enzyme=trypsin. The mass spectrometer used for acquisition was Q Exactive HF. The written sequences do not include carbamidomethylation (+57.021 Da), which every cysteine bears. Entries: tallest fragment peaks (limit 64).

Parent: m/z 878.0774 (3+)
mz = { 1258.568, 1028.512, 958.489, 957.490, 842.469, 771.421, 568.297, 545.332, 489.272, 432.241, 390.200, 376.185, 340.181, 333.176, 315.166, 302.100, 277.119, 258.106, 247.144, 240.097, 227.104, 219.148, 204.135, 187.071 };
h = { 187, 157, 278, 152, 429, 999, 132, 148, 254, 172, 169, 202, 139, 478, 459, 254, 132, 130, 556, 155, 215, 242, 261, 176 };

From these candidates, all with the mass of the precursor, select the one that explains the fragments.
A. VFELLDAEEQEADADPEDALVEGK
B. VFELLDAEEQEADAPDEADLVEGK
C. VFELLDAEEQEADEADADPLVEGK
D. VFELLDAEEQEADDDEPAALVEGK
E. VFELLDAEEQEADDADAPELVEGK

E, i.e. VFELLDAEEQEADDADAPELVEGK.

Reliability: very high
Identified fragments:
* 187.071 = int(DA)
* 204.135 = y2
* 219.148 = a2
* 227.104 = int(PE)
* 240.097 = int(EQ-H2O)
* 247.144 = b2
* 258.106 = int(EQ)
* 277.119 = int(FE)
* 302.100 = int(ADD)
* 315.166 = y3-H2O
* 333.176 = y3
* 376.185 = b3
* 390.200 = int(FEL)
* 432.241 = y4
* 489.272 = b4
* 545.332 = y5
* 568.297 = int(PELVE)
* 771.421 = y7
* 842.469 = y8
* 957.490 = y9
* 1028.512 = y10
* 1258.568 = y12